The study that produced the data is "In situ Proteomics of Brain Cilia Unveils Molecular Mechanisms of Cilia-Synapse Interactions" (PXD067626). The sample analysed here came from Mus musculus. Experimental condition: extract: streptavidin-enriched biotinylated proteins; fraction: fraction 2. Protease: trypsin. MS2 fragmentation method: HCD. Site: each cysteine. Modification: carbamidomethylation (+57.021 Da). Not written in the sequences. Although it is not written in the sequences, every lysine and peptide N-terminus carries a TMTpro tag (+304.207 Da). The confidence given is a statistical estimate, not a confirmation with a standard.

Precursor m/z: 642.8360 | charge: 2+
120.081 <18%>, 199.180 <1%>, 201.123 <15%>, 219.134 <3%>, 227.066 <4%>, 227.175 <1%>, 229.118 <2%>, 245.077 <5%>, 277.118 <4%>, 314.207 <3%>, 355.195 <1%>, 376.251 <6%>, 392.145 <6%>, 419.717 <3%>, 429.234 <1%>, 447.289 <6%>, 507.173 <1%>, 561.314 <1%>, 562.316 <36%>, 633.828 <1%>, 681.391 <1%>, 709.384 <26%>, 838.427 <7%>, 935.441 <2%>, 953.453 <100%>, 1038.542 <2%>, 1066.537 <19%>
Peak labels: y2 +LS = 219.134 | b1 +A = 376.251 | b2 +A = 447.289 | b3 +D = 562.316 | b4 +F = 709.384 | b5 +E = 838.427 | b6 +D = 953.453 | b7 +L = 1066.537 | y2-18 = 201.123 | y3-18 = 314.207 | y4-18 = 429.234 | b6-18 = 935.441 | a4 = 681.391 | a7 = 1038.542 | prec-18^2 = 633.828 | internal LL-28 = 199.180 | internal ED-18 = 227.066 | internal LL = 227.175 | internal DL = 229.118 | internal ED = 245.077 | internal FE = 277.118 | internal DFE = 392.145 | internal DFED = 507.173 | imm F = 120.081
Suggested sequence: AADFEDLLS, probability 99%
Monoisotopic mass: 1283.6570 Da
Mass error: +0.4 ppm
Intensity explained: 98%
Backbone bonds with an ion: 7 of 8
Source protein: Auxilin (Dnajc6, Q80TZ3)
Protein positions: 804-812
Measured neutral mass: 1283.657 Da
Specificity: one end was not made by the enzyme